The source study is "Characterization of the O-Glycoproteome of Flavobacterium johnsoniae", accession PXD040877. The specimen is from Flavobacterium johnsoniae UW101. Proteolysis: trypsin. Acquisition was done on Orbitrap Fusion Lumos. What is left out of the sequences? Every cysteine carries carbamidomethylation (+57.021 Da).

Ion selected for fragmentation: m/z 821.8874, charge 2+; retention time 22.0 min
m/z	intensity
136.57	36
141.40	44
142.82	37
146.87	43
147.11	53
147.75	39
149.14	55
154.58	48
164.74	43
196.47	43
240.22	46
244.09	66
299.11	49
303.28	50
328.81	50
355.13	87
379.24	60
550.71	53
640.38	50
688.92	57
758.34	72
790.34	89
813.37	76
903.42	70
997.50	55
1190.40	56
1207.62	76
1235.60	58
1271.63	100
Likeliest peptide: QDQPLGTGHAIM[Oxidation]CAK
Posterior probability: 0.90
Formula: C67H111N21O23S2
Calculated monoisotopic mass: 1641.7603 Da
Precursor mass error: -0.0 ppm
Share of listed intensity explained: 32%
Backbone bonds with an ion: 4 of 14
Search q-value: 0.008
From protein: Nucleotidyl transferase (Fjoh_1064, A5FL23)
Protein positions: 86-100
Taxon: Flavobacterium johnsoniae
Order not fixed by the main ion series: Q1-D2, P4-T7, G8-A14
Explained peaks:
ion	m/z
y1	147.11
b2	244.09
b3-NH3	355.13
prec-NH3++	813.37
y8	903.42
y12-CH4SO	1207.62
y12	1271.63